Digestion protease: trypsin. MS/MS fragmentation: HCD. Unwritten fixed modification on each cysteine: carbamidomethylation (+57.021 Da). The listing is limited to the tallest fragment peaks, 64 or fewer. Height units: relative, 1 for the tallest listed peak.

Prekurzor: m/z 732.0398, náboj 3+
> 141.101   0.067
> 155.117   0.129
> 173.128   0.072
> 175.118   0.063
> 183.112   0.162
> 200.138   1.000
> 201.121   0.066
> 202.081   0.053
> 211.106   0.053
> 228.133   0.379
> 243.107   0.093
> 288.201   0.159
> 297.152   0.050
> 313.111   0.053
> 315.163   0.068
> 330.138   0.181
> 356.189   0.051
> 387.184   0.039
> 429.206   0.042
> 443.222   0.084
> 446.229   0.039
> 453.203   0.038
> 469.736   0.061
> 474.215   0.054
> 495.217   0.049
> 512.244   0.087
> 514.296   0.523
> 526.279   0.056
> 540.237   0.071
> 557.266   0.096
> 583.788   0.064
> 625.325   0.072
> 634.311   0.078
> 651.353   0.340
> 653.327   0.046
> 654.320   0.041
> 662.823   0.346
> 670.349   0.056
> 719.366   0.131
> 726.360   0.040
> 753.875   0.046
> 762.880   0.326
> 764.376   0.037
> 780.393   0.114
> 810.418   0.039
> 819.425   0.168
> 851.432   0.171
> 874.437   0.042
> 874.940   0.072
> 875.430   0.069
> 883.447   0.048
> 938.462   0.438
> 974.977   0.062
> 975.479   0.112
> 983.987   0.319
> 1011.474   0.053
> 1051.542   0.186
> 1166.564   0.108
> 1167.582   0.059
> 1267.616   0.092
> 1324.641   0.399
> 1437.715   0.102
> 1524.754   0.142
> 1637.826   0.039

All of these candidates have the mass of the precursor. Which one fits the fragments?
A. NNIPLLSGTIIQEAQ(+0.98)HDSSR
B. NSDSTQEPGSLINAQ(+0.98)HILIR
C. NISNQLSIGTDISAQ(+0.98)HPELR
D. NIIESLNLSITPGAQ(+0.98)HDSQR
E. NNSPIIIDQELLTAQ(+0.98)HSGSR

Candidate C. b and y ions matched to peaks: 1 for A, 3 for B, 29 for C, 7 for D and 2 for E.

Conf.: 99%
Peak labels: 200.138 is a2 | 514.296 is y4 | 938.462 is y8 | 1324.641 is y12 | 228.133 is b2 | 662.823 is y12^2 | 651.353 is y5 | 762.880 is y14^2 | 983.987 is y18^2 | 1051.542 is y9 | 330.138 is internal-SNQ | 851.432 is y7 | 819.425 is y15^2 | 183.112 is internal-IS-H2O | 288.201 is y2 | 1524.754 is y14 | 719.366 is y13^2 | 780.393 is y6 | 975.479 is y18-NH3^2 | 1166.564 is y10 | 1437.715 is y13 | 557.266 is b5 | 243.107 is internal-NQ | 1267.616 is y11 | 443.222 is internal-ISNQ | 634.311 is y11^2 | 874.940 is y16-NH3^2 | 173.128 is internal-IS-CO | 540.237 is b5-NH3 | 315.163 is b3 | 201.121 is internal-IS | 583.788 is y10^2 | 175.118 is y1 | 974.977 is y18-H2O^2 | 469.736 is y8^2 | 526.279 is y9^2 | 670.349 is b6 | 202.081 is internal-SN | 211.106 is b2-NH3 | 356.189 is internal-NQL | 297.152 is b3-H2O | 883.447 is y16^2 | 753.875 is y14-H2O^2 | 653.327 is b6-NH3 | 874.437 is y16-H2O^2 | 429.206 is b4 | 726.360 is p-NH3^3 | 387.184 is internal-IGTD | 810.418 is y15-H2O^2 | 1637.826 is y15